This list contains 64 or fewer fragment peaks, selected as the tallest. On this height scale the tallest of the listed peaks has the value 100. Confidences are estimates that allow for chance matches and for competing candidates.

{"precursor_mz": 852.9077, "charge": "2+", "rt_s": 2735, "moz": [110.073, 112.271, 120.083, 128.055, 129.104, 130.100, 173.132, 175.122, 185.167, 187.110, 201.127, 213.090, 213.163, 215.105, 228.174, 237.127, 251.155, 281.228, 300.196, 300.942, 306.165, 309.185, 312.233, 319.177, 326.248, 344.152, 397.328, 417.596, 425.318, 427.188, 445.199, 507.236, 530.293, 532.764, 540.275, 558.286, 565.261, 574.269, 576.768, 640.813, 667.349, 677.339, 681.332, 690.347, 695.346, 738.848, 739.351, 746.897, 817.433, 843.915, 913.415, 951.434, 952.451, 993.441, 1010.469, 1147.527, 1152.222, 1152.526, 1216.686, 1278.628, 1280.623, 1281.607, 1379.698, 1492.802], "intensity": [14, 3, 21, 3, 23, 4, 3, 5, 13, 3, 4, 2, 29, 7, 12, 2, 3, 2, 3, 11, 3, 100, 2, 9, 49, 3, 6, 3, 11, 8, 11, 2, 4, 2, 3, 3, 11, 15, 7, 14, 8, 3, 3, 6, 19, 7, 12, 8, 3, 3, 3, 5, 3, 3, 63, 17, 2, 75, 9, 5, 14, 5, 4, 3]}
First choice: LDDTIHPFMQSMNR
Confidence: very strong
Modifications: none; Molecular formula: C72H113N21O23S2; Theoretical neutral mass: 1703.7760 Da; Share of listed intensity explained: 34%; Cleavages seen: 8 of 13; Neutral mass: 1703.801 Da; Residues whose order the peaks leave open: L1-D2, F8-Q10, S11-N13
Annotation: 175.122 = y1, 507.236 = y4, 913.415 = y7, 1010.469 = y8, 1147.527 = y9, 574.269 = y9++, 681.332 = y11++, 738.848 = y12++, 344.152 = b3, 445.199 = b4, 558.286 = b5, 695.346 = b6, 993.441 = y8-NH3, 565.261 = y9-H2O++, 427.188 = b4-H2O, 540.275 = b5-H2O, 677.339 = b6-H2O, 201.127 = a2, 530.293 = a5, 667.349 = a6, 110.073 = Imm-H, 120.083 = Imm-F, 739.351 = y12++ iso1

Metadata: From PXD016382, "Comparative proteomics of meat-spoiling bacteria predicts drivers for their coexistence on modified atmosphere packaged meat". Proteins were cut into peptides with trypsin. Spectra were recorded on Q Exactive HF-X using HCD fragmentation.